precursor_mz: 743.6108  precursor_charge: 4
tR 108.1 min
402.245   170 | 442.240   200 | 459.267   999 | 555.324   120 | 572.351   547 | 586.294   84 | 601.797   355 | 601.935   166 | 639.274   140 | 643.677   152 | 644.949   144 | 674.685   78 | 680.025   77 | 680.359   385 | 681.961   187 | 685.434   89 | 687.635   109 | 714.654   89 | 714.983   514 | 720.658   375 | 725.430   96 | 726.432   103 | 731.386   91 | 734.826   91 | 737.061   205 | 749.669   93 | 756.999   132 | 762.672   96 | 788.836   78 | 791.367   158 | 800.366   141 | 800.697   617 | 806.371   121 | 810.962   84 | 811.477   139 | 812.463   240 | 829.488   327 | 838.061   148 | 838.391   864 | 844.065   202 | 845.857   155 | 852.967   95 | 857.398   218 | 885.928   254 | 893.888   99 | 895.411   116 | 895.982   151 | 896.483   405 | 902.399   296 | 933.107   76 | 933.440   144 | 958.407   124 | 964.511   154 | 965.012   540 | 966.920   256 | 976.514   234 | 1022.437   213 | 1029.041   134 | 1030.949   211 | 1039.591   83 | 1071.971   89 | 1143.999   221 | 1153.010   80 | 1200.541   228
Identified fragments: y3 = 402.245, y4 = 459.267, y5 = 572.351, y6 = 685.434, y8 = 829.488, y10 = 1039.591, b5 = 586.294, b13 2+ = 788.836, b14 2+ = 845.857, b15 2+ = 902.399, b15 3+ = 601.935, b16 2+ = 966.920, b16 3+ = 644.949, b17 2+ = 1022.437, b17 3+ = 681.961, b18 2+ = 1071.971, b18 3+ = 714.983, b20 2+ = 1143.999, b21 2+ = 1200.541, b21 3+ = 800.697, b22 3+ = 838.391, b23 3+ = 857.398, b24 3+ = 895.411, b25 3+ = 933.107, y4-NH3 = 442.240, y5-NH3 = 555.324, y7-NH3 = 725.430, y8-H2O = 811.477, y8-NH3 = 812.463, b15-NH3 2+ = 893.888, b16-NH3 2+ = 958.407, b25 3+ 13C = 933.440
Rank 1: RVTNDARENEM[Oxidation]DENLEQ[Ammonia-loss]VSGIIGNLR
Certainty: 0.70
Next best: -

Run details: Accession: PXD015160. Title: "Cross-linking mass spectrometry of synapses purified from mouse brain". The sample was taken from Mus musculus. Conditions of this sample: material: hippocampal synaptosomes; treatment: DSSO cross-linking. The digesting enzyme was trypsin. Note that the data were acquired on LTQ Orbitrap with CID fragmentation.